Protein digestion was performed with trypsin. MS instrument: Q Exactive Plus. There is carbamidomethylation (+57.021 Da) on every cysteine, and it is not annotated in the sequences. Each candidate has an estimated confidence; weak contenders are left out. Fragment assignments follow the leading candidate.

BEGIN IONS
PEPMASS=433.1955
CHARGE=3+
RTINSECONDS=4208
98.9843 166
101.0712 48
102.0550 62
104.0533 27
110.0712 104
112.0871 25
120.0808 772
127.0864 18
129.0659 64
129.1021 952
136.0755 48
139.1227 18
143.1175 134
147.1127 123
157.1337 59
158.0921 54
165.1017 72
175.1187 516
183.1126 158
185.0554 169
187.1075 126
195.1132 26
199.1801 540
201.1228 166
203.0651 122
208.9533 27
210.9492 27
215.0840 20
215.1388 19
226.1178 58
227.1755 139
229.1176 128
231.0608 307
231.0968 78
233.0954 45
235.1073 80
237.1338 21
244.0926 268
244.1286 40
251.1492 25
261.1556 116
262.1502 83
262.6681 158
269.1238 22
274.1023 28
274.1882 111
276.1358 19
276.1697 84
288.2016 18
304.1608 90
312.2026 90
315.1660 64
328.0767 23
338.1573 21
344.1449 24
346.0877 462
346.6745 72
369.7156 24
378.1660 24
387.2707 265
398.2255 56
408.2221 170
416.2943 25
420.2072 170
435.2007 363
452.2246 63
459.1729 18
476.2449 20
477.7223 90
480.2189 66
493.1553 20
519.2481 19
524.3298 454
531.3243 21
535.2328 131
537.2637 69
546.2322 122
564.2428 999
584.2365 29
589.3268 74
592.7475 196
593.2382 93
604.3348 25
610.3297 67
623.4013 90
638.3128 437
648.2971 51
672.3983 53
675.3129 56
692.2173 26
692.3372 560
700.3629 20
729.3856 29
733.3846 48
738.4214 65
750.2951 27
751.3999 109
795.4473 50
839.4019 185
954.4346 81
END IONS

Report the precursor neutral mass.
First m/z − 1.00728, then × 3: 1296.565 Da.

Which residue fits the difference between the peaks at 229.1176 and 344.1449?
Taking the difference yields 115.0273, in agreement with aspartate (D), residue mass 115.0269.

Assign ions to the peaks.
m/z 175.1187: y1 +R
m/z 304.1608: y2 +E
m/z 435.2007: y3 +M
m/z 564.2428: y4 +E
m/z 692.3372: y5 +K
m/z 346.6745: y5²⁺
m/z 839.4019: y6 +F
m/z 420.2072: y6²⁺
m/z 954.4346: y7 +D
m/z 477.7223: y7²⁺
m/z 535.2328: y8²⁺ +D
m/z 592.7475: y9²⁺ +D
m/z 229.1176: b2 +LD
m/z 344.1449: b3 +D
m/z 459.1729: b4 +D
m/z 158.0921: y1-NH3
m/z 546.2322: y4-H2O
m/z 675.3129: y5-NH3
m/z 338.1573: y5-NH3²⁺
m/z 584.2365: y9-NH3²⁺
m/z 201.1228: a2
m/z 346.0877: int(DDD)
m/z 493.1553: int(DDDF)
m/z 102.0550: E immonium
m/z 104.0533: M immonium
m/z 112.0871: R-NH3 immonium
m/z 120.0808: F immonium

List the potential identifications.
LDDDFKEMER 99%

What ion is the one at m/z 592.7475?
The peak at m/z 592.7475 belongs to y9²⁺, i.e. the last 9 residues (DDDFKEMER), charge 2+.